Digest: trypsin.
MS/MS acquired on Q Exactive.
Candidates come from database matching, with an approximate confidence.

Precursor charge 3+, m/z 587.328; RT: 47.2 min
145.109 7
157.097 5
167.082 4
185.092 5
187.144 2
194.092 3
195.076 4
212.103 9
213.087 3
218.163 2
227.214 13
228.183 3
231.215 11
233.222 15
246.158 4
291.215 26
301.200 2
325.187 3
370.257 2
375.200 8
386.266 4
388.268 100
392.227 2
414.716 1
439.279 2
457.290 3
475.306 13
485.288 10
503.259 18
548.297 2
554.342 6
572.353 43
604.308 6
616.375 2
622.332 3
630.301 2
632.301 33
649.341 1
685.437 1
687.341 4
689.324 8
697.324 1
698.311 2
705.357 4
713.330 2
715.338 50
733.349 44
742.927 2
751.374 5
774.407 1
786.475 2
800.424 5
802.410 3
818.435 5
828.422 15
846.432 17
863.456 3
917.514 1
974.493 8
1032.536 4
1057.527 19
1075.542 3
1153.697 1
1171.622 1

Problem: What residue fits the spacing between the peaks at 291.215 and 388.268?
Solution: Gap 97.053: proline (P), residue mass 97.053.

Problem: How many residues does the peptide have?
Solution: It contains 13 residues.

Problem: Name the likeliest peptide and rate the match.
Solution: (itraq4)-TEQETLQTIPSPK(itraq4), 99%

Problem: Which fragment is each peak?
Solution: cleaved tag (145.109) | internal PS-CO (157.097) | internal PS-H2O (167.082) | internal PS (185.092) | a1 (218.163) | b1 (246.158) | y1 (291.215) | y2-H2O (370.257) | b2 (375.200) | y2 (388.268) | y3-H2O (457.290) | b3 (503.259) | y4-H2O (554.342) | y4 (572.353) | a4 (604.308) | b4 (632.301) | y5 (685.437) | a5 (705.357) | b5-H2O (715.338) | b5 (733.349) | a6 (818.435) | b6-H2O (828.422) | b6 (846.432) | b7 (974.493) | b8-H2O (1057.527) | b8 (1075.542)

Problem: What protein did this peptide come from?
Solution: Endonuclease (E8M63_08865, A0A1D3HUB4), residues 275 to 287.

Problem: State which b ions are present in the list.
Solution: b1, b2, b3, b4, b5, b6, b7 and b8.

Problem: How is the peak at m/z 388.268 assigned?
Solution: m/z 388.268: y2, the last 2 residues (PK), charge 1+.